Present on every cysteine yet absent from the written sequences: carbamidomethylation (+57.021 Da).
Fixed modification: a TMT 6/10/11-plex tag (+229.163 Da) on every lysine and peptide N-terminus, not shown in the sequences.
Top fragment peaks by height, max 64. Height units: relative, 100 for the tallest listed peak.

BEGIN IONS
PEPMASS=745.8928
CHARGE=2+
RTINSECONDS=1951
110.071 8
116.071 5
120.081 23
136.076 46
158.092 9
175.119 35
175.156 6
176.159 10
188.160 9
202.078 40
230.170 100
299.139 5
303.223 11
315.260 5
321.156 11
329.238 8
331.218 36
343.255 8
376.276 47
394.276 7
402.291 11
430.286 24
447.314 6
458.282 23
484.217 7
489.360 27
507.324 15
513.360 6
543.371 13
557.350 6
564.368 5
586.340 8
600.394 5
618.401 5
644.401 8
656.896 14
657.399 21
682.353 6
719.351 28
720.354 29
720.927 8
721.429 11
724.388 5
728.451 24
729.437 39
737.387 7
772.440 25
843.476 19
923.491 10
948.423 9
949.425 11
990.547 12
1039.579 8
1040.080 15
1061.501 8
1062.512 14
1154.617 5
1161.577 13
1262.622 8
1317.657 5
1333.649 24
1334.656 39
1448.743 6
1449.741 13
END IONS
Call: TVLGGDAFYYR (confidence 0.99)
Calculated monoisotopic mass: 1489.7768 Da
Explained intensity: 42%
Bond coverage: 8 of 10
Neutral mass: 1489.771 Da
Order not fixed by the main ion series: G5-D6
What each peak is: immonium F 120.08; immonium Y 136.08; y1-17 158.09; y1 175.12; intact tag 230.17; a1 303.22; y2-17 321.16; b1 331.22; a2 402.29; b2 430.29; y3-17 484.22; b3 543.37; b4 600.39; y5 719.35; precursor-17^2+ 737.39; b6 772.44; b7 843.48; y8 948.42; b8 990.55; y9 1061.50

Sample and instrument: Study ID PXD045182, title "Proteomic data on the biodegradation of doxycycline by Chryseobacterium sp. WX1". The biological material was derived from Chryseobacterium sp. P567. Sample conditions: strain: WX1; material: cells; time: 24 h; medium: doxycycline degradation medium. enzyme=trypsin. MS instrument: Orbitrap Exploris 480 | fragmentation: HCD.